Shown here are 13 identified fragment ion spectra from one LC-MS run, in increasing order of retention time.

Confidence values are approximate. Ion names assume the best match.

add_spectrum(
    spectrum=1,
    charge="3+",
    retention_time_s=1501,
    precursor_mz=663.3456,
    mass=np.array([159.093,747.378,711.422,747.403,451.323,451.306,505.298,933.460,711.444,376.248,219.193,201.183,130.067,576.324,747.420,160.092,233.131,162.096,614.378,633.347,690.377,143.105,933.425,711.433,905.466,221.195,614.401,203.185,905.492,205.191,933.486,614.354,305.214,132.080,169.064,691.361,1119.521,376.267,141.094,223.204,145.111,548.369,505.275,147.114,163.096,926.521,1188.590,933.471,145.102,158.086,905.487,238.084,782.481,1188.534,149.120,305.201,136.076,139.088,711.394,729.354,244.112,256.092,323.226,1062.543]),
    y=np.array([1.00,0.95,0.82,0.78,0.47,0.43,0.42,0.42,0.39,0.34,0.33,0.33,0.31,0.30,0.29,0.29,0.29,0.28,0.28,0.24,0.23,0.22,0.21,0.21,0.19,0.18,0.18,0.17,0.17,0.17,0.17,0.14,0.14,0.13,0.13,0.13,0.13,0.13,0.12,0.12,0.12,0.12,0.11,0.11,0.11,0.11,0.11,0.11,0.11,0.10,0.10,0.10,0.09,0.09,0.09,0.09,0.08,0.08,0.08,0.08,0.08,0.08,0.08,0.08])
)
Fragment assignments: y1+ 451.32 | y2+ 614.38 | y3+ 711.43 | y4+ 782.48 | y6+ 926.52 | b1+ 376.25 | b2+ 505.30 | b3+ 576.32 | b4+ 633.35 | b5+ 690.38 | b6+ 747.40 | b7+ 933.47 | b9+ 1119.52 | immonium Y 136.08 | immonium W 159.09 | whole tag 305.21
Peptide matches:
- (itraq8)-AEAGGGWEGSAPYK(itraq8) | almost certain, 99%
Bond coverage: 13 of 13
Precursor neutral mass: 1987.015 Da

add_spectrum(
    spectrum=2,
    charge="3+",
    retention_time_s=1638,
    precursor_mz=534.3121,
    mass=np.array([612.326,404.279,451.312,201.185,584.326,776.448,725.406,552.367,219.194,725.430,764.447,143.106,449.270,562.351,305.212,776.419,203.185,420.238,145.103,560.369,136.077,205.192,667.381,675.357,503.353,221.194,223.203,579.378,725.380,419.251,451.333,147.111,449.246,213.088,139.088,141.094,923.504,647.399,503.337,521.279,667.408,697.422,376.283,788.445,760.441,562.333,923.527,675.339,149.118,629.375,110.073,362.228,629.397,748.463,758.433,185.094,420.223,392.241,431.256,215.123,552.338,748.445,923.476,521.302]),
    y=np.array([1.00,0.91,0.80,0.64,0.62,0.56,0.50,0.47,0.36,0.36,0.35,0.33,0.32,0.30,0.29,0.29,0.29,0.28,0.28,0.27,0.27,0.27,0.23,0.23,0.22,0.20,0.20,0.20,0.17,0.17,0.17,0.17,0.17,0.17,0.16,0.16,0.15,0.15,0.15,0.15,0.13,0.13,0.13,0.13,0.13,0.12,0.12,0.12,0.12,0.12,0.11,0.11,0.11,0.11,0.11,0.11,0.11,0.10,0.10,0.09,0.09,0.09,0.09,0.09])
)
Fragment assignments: y1+ 451.31 | y2+ 579.38 | y6++ 521.30 | b1+ 404.28 | b2+ 503.35 | b3+ 560.37 | b4+ 647.40 | b5+ 776.45 | b6+ 923.50 | y2-NH3+ 562.35 | b4-H2O+ 629.40 | b5-H2O+ 758.43 | a1+ 376.28 | a5+ 748.45 | whole tag 305.21
Peptide matches:
- (itraq8)-VVGSEFVQK(itraq8) | highly likely, 90%
Bond coverage: 8 of 8
Precursor neutral mass: 1599.914 Da

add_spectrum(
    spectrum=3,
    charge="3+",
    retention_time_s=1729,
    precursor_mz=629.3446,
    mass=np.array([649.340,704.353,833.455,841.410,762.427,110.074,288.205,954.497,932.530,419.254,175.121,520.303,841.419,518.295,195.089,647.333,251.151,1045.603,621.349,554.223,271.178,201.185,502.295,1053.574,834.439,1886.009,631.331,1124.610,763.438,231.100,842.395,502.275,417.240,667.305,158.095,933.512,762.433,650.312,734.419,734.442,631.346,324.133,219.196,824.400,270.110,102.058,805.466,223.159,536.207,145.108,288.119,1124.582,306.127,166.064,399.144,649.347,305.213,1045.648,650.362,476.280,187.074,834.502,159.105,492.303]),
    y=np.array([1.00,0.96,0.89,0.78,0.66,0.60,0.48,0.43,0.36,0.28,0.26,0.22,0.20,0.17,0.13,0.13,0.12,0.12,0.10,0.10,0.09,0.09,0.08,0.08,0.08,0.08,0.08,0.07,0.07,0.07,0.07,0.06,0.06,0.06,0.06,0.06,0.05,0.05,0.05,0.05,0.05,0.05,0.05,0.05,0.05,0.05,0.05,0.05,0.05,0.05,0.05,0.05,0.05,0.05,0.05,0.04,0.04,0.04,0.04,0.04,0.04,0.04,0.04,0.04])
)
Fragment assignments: y1+ 175.12 | y2+ 288.21 | y3+ 417.24 | y4+ 518.30 | y5+ 647.33 | y6+ 704.35 | y7+ 841.42 | y8+ 954.50 | y9+ 1053.57 | y10+ 1124.61 | b1+ 419.25 | b2+ 520.30 | b3+ 649.35 | b4+ 762.43 | b5+ 833.46 | b6+ 932.53 | b7+ 1045.60 | y1-NH3+ 158.10 | y2-NH3+ 271.18 | y7-NH3+ 824.40 | b2-H2O+ 502.30 | b3-H2O+ 631.33 | a2+ 492.30 | a3+ 621.35 | a5+ 805.47 | parent+ 1886.01 | LH internal 251.15 | GET-H2O internal 270.11 | GET internal 288.12 | immonium H 110.07 | whole tag 305.21
Peptide matches:
- (itraq8)-NTELAVLHGETEIR | almost certain, 99%
Bond coverage: 13 of 13
Precursor neutral mass: 1885.012 Da

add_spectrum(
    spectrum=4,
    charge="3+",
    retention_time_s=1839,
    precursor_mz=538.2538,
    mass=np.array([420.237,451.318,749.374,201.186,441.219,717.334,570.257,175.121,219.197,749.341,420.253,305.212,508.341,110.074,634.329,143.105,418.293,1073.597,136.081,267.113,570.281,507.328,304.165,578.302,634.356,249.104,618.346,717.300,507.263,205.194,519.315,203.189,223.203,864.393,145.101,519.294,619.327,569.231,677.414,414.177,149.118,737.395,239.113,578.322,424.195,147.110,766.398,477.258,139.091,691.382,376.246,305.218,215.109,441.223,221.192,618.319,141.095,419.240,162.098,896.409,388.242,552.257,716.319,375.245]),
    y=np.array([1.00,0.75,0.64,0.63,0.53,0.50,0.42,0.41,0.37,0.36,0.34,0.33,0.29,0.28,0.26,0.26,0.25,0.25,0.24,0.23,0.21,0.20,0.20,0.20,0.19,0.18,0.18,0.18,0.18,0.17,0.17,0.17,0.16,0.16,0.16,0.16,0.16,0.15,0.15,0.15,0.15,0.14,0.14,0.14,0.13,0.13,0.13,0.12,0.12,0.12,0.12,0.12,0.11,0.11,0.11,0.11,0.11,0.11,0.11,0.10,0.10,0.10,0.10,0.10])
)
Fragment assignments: y1+ 175.12 | y2+ 304.17 | y3+ 441.22 | y4+ 570.26 | y5+ 717.33 | y6+ 864.39 | b1+ 420.24 | b2+ 519.32 | b3+ 634.33 | b4+ 749.37 | y3-NH3+ 424.20 | y4-H2O+ 552.26 | FEH internal 414.18 | immonium H 110.07 | whole tag 305.21
Peptide matches:
- (itraq8)-DVDDFFEHER | almost certain, 99%
Bond coverage: 9 of 9
Precursor neutral mass: 1611.740 Da

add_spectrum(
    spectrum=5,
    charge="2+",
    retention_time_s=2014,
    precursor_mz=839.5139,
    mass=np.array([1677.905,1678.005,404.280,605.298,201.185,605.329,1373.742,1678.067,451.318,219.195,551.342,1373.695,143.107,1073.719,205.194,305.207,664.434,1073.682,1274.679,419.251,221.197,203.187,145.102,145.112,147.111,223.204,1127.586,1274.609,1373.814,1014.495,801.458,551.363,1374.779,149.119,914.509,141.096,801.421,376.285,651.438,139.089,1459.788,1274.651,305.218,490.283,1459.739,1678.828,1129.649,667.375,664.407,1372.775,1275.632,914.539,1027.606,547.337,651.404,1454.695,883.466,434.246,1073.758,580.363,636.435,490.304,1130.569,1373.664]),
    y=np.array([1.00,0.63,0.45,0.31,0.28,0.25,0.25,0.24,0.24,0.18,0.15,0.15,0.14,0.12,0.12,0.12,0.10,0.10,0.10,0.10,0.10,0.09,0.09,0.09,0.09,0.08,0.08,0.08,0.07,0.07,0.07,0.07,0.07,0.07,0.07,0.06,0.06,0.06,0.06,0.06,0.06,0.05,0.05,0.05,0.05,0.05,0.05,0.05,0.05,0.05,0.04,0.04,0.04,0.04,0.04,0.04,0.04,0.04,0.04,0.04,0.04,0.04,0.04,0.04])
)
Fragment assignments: y1+ 451.32 | y3+ 651.44 | y7+ 1073.72 | b1+ 419.25 | b2+ 490.28 | b3+ 605.33 | b6+ 914.54 | b7+ 1027.61
Peptide matches:
- (itraq8)-NADPVLISLK(itraq8) | highly likely, 90%
Bond coverage: 6 of 9
Precursor neutral mass: 1677.013 Da

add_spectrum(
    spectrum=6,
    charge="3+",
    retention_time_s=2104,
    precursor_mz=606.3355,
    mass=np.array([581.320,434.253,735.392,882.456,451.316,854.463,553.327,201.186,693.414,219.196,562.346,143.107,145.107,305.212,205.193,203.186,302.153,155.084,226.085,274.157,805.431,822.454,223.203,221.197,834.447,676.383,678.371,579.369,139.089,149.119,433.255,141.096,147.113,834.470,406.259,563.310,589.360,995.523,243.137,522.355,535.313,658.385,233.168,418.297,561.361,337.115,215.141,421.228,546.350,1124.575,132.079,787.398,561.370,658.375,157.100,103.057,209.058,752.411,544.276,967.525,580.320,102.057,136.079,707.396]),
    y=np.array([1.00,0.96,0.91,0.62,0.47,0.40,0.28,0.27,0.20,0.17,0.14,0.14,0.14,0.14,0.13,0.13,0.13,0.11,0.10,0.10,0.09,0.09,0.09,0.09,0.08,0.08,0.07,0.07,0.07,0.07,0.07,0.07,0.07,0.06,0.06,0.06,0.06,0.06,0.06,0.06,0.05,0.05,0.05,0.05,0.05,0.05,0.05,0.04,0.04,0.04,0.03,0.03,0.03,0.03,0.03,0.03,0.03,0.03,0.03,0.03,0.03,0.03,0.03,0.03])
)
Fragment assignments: y1+ 451.32 | y2+ 579.37 | y3+ 693.41 | y4+ 822.45 | b1+ 434.25 | b2+ 581.32 | b3+ 678.37 | b4+ 735.39 | b5+ 882.46 | b7+ 1124.58 | y2-H2O+ 561.36 | y2-NH3+ 562.35 | y3-NH3+ 676.38 | y4-NH3+ 805.43 | b2-H2O+ 563.31 | a1+ 406.26 | a2+ 553.33 | a4+ 707.40 | a5+ 854.46 | PGFLE internal 544.28 | whole tag 305.21
Peptide matches:
- (itraq8)-EFPGFLENQK(itraq8) | almost certain, 99%
Bond coverage: 9 of 9
Precursor neutral mass: 1815.985 Da

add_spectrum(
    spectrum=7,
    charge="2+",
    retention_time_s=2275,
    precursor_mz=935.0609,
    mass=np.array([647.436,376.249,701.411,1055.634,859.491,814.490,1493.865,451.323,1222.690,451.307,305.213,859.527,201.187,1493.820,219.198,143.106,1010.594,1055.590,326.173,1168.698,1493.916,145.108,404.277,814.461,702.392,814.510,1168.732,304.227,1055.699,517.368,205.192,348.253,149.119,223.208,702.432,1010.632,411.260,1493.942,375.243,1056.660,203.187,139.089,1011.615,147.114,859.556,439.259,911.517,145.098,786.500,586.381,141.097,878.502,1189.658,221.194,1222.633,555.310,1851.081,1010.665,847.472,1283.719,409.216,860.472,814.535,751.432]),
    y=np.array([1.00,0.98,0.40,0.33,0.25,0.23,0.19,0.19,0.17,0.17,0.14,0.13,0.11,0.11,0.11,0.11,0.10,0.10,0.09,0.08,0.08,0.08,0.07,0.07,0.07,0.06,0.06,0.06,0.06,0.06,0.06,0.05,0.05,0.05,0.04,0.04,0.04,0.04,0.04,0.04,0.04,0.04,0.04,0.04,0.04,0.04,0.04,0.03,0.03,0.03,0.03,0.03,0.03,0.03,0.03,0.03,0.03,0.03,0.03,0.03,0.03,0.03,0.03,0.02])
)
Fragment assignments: y1+ 451.32 | y3+ 647.44 | y5+ 859.53 | y7+ 1055.63 | y8+ 1168.73 | y11+ 1493.87 | b1+ 376.25 | b3+ 586.38 | b4+ 701.41 | b5+ 814.49 | b7+ 1010.63 | b9+ 1222.69 | a1+ 348.25 | a5+ 786.50 | whole tag 305.21
Peptide matches:
- (itraq8)-APLDIPVPDPVK(itraq8) | almost certain, 99%
Bond coverage: 7 of 11
Precursor neutral mass: 1868.107 Da

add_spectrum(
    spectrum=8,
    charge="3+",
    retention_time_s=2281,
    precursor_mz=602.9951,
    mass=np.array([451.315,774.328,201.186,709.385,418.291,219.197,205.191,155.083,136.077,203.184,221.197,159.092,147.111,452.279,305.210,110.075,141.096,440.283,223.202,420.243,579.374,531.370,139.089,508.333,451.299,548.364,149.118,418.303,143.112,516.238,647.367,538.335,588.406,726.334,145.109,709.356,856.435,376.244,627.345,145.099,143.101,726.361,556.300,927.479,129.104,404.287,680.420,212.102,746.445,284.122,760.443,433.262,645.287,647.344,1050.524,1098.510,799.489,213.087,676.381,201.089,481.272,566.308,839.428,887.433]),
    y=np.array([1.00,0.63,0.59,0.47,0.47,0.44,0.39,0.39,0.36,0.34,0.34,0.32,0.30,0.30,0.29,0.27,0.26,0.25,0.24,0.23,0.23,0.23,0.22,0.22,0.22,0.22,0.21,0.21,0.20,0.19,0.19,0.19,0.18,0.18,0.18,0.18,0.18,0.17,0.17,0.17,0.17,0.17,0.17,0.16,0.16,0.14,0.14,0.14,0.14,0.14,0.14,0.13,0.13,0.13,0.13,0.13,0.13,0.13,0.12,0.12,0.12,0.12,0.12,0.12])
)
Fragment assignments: y1+ 451.32 | y4+ 680.42 | b1+ 452.28 | b4+ 709.39 | b5+ 856.44 | b6+ 927.48 | whole tag 305.21
Peptide matches:
- (itraq8)-FAADFAAEAASK(itraq8) | highly likely, 90%
Bond coverage: 6 of 11
Precursor neutral mass: 1805.963 Da

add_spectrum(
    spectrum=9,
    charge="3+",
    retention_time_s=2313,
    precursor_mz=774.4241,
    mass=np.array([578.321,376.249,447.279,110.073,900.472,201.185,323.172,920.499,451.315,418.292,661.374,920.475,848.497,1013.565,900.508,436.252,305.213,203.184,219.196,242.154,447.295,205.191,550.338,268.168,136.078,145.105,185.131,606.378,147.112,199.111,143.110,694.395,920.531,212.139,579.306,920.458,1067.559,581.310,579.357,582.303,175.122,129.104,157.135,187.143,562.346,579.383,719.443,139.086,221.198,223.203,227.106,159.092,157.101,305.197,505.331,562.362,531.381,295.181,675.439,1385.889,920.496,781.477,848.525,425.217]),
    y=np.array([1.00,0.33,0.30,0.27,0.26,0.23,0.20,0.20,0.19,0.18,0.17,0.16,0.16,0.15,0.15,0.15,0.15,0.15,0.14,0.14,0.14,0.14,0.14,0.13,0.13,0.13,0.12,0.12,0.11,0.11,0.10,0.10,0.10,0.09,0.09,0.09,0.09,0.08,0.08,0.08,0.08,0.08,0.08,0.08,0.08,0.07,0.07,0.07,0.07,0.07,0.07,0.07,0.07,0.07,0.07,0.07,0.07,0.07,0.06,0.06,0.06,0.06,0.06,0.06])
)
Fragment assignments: y1+ 451.32 | y2+ 579.38 | y3+ 694.40 | y5+ 920.50 | y6+ 1067.56 | b1+ 376.25 | b2+ 447.28 | b3+ 578.32 | b6+ 900.51 | b7+ 1013.57 | y2-NH3+ 562.35 | a3+ 550.34 | PPQ internal 323.17 | PPQI internal 436.25 | whole tag 305.21
Peptide matches:
- (itraq8)-AAMPPQIIQFPEDQK(itraq8) | almost certain, 99%
Bond coverage: 10 of 14
Precursor neutral mass: 2320.250 Da

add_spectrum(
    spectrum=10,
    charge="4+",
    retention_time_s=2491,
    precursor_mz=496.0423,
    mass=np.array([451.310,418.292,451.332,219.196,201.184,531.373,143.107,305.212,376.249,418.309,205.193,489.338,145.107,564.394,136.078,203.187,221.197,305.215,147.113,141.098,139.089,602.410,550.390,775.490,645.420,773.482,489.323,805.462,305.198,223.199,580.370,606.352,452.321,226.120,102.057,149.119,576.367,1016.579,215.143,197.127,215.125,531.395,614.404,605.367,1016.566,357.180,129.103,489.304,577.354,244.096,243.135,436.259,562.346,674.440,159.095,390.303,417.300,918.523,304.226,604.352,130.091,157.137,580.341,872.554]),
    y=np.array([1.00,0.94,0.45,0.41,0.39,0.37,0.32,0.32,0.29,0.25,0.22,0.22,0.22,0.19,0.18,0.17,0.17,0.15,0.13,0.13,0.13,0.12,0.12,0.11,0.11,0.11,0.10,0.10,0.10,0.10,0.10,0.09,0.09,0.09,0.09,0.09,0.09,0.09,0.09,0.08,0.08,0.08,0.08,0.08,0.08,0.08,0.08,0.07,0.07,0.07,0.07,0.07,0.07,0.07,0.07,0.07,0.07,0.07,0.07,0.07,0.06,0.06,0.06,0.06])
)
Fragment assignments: y1+ 451.31 | y2+ 550.39 | y4+ 775.49 | b1+ 418.29 | b2+ 531.37 | b3-H2O+ 614.40 | a1+ 390.30
Peptide matches:
- (itraq8)-ILTLESMNPQVK(itraq8) | highly likely, 90%
Bond coverage: 5 of 11
Precursor neutral mass: 1980.140 Da

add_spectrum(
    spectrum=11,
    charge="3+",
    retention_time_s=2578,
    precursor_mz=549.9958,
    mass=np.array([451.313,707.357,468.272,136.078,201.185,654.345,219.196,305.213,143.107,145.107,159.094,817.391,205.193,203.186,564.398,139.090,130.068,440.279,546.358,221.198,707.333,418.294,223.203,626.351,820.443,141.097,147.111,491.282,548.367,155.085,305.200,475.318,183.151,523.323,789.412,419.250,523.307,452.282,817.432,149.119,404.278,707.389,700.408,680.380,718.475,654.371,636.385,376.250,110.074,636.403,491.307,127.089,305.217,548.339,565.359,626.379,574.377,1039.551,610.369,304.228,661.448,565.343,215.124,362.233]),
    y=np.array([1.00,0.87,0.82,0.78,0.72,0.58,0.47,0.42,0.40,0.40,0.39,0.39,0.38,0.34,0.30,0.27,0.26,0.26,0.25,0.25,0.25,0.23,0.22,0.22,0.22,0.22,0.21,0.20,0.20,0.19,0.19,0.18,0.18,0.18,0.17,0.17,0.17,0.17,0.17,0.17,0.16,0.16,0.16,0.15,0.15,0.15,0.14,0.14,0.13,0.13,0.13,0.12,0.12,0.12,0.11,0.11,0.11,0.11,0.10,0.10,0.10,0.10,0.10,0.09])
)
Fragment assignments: y1+ 451.31 | y2+ 564.40 | y3+ 661.45 | y4+ 718.48 | b1+ 468.27 | b2+ 654.35 | a1+ 440.28 | a2+ 626.35 | a3+ 789.41 | immonium W 159.09
Peptide matches:
- (itraq8)-YWYLGPLK(itraq8) | highly likely, 90%
Bond coverage: 6 of 7
Precursor neutral mass: 1646.966 Da

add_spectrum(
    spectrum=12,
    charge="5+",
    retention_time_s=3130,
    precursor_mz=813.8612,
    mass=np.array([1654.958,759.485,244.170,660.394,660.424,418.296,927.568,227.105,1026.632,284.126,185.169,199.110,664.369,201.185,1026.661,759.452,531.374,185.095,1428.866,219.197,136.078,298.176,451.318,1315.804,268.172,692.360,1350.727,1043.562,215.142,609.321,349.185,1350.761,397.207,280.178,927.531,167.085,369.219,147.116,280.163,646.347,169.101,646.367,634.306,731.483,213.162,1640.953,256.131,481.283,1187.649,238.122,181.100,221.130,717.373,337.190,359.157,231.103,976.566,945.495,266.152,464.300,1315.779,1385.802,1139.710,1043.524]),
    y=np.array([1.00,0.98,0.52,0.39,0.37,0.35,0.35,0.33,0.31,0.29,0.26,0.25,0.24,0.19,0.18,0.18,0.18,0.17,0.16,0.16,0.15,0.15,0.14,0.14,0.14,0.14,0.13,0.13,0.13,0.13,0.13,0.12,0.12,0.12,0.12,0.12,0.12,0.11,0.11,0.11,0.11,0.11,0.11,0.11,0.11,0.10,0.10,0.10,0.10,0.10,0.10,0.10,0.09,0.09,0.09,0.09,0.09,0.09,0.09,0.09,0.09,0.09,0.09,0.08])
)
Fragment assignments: y1+ 451.32 | y10+ 1315.80 | y11+ 1428.87 | y13+ 1654.96 | y16++ 976.57 | b1+ 418.30 | b2+ 531.37 | b3+ 660.42 | b4+ 759.49 | b6+ 927.57 | b7+ 1026.66 | b8+ 1139.71 | EVPA internal 397.21 | immonium Y 136.08
Peptide matches:
- (itraq8)-LLEVPAVLTEQYPEGLGPTVPELGAEGLRPLAK(itraq8) | highly likely, 90%
Bond coverage: 12 of 32
Precursor neutral mass: 4064.270 Da

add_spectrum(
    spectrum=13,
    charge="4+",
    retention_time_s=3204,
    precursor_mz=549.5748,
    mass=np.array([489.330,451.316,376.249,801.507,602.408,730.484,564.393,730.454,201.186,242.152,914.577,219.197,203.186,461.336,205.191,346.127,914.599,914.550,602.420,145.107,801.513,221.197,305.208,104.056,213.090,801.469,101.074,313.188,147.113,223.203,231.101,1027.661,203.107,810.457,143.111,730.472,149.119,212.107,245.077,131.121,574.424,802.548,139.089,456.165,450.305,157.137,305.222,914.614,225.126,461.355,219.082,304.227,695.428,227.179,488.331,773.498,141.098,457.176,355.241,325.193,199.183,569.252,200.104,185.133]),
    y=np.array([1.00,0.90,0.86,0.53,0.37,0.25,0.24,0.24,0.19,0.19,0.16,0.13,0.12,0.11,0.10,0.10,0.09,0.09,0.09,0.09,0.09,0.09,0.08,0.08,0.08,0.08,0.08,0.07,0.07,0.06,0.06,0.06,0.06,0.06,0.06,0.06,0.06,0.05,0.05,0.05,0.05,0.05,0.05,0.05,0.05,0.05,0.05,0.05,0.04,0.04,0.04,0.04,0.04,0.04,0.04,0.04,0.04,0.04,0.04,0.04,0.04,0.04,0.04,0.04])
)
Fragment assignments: y1+ 451.32 | y2+ 564.39 | y4+ 810.46 | b1+ 376.25 | b2+ 489.33 | b3+ 602.42 | b4+ 730.47 | b5+ 801.51 | b6+ 914.60 | a2+ 461.34 | a3+ 574.42 | QA internal 200.10 | ED internal 245.08 | LQA internal 313.19 | whole tag 305.21
Peptide matches:
- (itraq8)-ALLQAILQTEDMLK(itraq8) | almost certain, 99%
Bond coverage: 9 of 13
Precursor neutral mass: 2194.270 Da

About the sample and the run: Sample organism: Felis catus. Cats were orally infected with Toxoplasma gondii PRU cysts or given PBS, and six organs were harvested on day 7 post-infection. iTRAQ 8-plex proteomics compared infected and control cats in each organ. Sample details: time: 7 days post-infection. The protease here was trypsin. The mass spectrometer was TripleTOF 5600.